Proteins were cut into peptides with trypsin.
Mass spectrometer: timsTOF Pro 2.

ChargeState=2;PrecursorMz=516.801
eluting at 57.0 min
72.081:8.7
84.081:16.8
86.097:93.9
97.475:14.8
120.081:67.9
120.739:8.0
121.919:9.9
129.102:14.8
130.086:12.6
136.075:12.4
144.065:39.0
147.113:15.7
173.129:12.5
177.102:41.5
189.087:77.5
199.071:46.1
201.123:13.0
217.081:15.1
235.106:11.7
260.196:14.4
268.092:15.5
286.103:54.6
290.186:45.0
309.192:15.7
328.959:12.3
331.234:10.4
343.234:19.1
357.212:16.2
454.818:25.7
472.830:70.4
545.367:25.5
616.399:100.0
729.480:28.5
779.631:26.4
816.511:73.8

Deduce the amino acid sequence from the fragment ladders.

The precursor at m/z 516.801, charge 2+, has a neutral mass of 1031.587 Da.

y series, C-terminal end first, starting from the mass of water plus a proton (19.018):
y1 147.113: +128.095 = K
y2 260.196: +113.083 = L/I
y3 331.234: +71.038 = A
y5 545.367: +214.133 = possibly L/I + T
y6 616.399: +71.032 = A
y7 729.480: +113.081 = L/I
y8 816.511: +87.031 = S
What remains between the final y ion and the whole peptide (MH+)? 216.08 = possibly D + T, or E + S

Partial sequence: {216.08}SLA{214.133}ALK. Each L may be isoleucine.

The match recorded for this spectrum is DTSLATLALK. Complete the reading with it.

216.08 = DT (calculated 216.075)
214.133 = TL (calculated 214.132)
Peptide mass: 1031.586 Da (calculated).

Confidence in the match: firm, 99%
Peak labels:
immonium K-NH3 84.081
immonium L/I 86.097
y1-H2O 129.102
y1-NH3 130.086
y1 147.113
int SL-CO 173.129
a2 189.087
b2-H2O 199.071
int SL 201.123
b2 217.081
y2 260.196
b3-H2O 286.103
y3 331.234
int ATLA 357.212
y5 545.367
y6 616.399
y7 729.480
y8 816.511